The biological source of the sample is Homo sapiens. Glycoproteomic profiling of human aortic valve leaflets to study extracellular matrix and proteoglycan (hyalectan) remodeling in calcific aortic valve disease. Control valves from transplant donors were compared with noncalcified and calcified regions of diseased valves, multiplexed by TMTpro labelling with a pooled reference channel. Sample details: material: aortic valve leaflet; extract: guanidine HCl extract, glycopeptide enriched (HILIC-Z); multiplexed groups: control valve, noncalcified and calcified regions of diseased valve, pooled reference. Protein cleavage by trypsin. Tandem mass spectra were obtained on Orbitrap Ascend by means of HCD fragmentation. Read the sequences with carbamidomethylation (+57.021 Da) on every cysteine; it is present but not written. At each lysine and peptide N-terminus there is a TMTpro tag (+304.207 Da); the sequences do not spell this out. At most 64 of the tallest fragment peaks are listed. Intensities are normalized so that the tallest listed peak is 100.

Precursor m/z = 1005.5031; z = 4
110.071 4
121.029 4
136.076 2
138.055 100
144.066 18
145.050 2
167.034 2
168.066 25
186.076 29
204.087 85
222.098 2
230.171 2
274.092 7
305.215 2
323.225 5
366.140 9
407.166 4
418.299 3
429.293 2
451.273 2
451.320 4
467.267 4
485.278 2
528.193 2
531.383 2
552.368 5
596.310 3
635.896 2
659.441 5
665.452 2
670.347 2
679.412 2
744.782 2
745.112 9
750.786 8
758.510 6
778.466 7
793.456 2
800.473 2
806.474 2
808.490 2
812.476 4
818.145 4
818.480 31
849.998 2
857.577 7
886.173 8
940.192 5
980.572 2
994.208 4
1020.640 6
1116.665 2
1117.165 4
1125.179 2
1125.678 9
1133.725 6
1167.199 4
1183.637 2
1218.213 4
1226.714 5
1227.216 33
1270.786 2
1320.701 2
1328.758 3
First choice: LLQVVYLHSNNITK, glycosylated (about 1769 Da of glycan, composition uncertain)
Confidence in the match: 0.90
Observed mass: 4017.983 Da
Fragment matches:
110.071 4 Imm-H
121.029 4 unknown
136.076 2 Imm-Y
138.055 100 HexNAc fragment
144.066 18 HexNAc fragment
145.050 2 unknown
167.034 2 unknown
168.066 25 HexNAc-2H2O
186.076 29 HexNAc-H2O
204.087 85 HexNAc
222.098 2 unknown
230.171 2 unknown
274.092 7 unknown
305.215 2 whole tag
323.225 5 unknown
366.140 9 HexHexNAc
407.166 4 unknown
418.299 3 b1
429.293 2 unknown
451.273 2 unknown
451.320 4 y1
467.267 4 unknown
485.278 2 unknown
528.193 2 Hex2HexNAc
531.383 2 b2
552.368 5 y2
596.310 3 unknown
635.896 2 b8^2
659.441 5 b3
665.452 2 y3
670.347 2 unknown
679.412 2 b9^2
744.782 2 unknown
745.112 9 unknown
750.786 8 Y0^3
758.510 6 b4
778.466 7 unknown
793.456 2 b11^2
800.473 2 unknown
806.474 2 unknown
808.490 2 unknown
812.476 4 unknown
818.145 4 unknown
818.480 31 Y1^3
849.998 2 b12^2
857.577 7 b5
886.173 8 Y2^3
940.192 5 Y3^3
980.572 2 y6
994.208 4 Y4^3
1020.640 6 b6
1116.665 2 unknown
1117.165 4 unknown
1125.179 2 unknown
1125.678 9 Y0^2
1133.725 6 b7
1167.199 4 unknown
1183.637 2 unknown
1218.213 4 unknown
1226.714 5 unknown
1227.216 33 Y1^2
1270.786 2 b8
1320.701 2 unknown
1328.758 3 Y2^2